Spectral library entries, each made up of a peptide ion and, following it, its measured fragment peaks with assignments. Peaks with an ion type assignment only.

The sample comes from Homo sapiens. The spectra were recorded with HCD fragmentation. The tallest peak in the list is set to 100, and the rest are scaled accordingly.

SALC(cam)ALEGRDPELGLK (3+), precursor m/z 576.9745
102.056 5 imm(E)
129.103 28 y_1-H2O
130.087 20 y_1-NH3
131.082 84 a_2
133.044 21 imm(C(cam))
141.067 5 b_2-H2O
147.114 39 y_1
157.135 19 int. AL-CO
159.077 57 b_2
185.130 9 int. AL
204.082 9 int. C(cam)A-CO
215.140 5 int. LE-CO
232.076 11 int. C(cam)A
243.135 4 int. LE
246.129 7 int. LC(cam)-CO
254.150 10 b_3-H2O
260.198 11 y_2
272.161 13 b_3
274.124 15 int. LC(cam)
317.220 22 y_3
345.161 16 int. ALC(cam)
430.305 23 y_4
492.780 19 y_9 2+
557.301 13 y_10 2+
613.844 25 y_11 2+
649.363 70 y_12 2+
656.402 50 y_6
720.869 7 y_13-NH3 2+
729.379 83 y_13 2+
729.880 100 y_13 2+ M+1
785.921 40 y_14 2+
786.422 48 y_14 2+ M+1
984.550 6 y_9
Match confidence: firm, 99%